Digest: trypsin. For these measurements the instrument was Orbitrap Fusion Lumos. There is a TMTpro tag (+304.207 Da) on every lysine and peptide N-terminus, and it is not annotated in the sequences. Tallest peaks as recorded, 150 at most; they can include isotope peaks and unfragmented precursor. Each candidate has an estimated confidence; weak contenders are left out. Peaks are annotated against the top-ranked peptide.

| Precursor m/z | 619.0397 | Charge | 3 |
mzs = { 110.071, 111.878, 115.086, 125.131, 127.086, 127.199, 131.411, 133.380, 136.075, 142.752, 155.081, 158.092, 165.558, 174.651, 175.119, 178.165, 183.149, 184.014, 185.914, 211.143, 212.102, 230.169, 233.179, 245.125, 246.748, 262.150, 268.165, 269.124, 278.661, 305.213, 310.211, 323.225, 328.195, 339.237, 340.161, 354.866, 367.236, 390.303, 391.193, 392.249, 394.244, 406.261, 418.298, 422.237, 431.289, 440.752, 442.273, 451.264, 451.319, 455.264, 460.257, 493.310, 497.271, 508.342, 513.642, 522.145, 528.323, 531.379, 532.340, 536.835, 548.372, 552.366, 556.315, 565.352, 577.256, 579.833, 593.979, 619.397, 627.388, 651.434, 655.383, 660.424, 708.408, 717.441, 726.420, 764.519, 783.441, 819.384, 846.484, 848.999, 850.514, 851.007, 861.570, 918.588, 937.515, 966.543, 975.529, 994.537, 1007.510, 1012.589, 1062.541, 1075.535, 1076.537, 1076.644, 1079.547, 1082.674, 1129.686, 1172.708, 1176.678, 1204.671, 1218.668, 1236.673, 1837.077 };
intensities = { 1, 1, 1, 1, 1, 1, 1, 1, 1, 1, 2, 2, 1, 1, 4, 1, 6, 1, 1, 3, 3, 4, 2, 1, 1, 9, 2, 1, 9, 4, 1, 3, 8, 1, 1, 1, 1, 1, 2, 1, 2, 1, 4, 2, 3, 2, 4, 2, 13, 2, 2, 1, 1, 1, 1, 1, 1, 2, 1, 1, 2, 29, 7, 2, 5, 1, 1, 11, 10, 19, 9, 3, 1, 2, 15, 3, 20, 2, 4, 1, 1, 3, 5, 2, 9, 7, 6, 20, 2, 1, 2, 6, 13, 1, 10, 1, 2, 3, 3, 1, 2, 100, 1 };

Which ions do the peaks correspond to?
* 110.071 = immonium H
* 127.086 = GP-CO internal
* 155.081 = GP internal
* 183.149 = PI-CO internal
* 211.143 = PI internal
* 212.102 = GPG internal
* 268.165 = GPI internal
* 269.124 = GPGG internal
* 278.661 = b2++
* 305.213 = intact tag
* 310.211 = PIV internal
* 328.195 = b3++
* 367.236 = GPIV internal
* 422.237 = PGGPI internal
* 431.289 = y5++
* 440.752 = b6++
* 442.273 = b1
* 451.319 = y1
* 460.257 = b7-H2O++
* 528.323 = a2
* 536.835 = y8++
* 552.366 = y2
* 556.315 = b2
* 565.352 = y9++
* 627.388 = a3
* 651.434 = y3
* 655.383 = b3
* 708.408 = b4-H2O
* 726.420 = b4
* 764.519 = y4
* 783.441 = b5
* 861.570 = y5
* 918.588 = y6
* 937.515 = b7
* 966.543 = a8
* 994.537 = b8
* 1129.686 = y9
* 1176.678 = a10
* 1204.671 = b10

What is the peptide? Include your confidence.
HNVAGPGGPIVTK [0.99]

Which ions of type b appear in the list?
b1, b2, b3, b4, b5, b6, b7, b8 and b10.

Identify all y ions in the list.
y1, y2, y3, y4, y5, y6, y8 and y9.

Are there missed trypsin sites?
No.

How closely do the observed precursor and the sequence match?
The theoretical m/z is 619.0397, which gives an error of 0.0 ppm.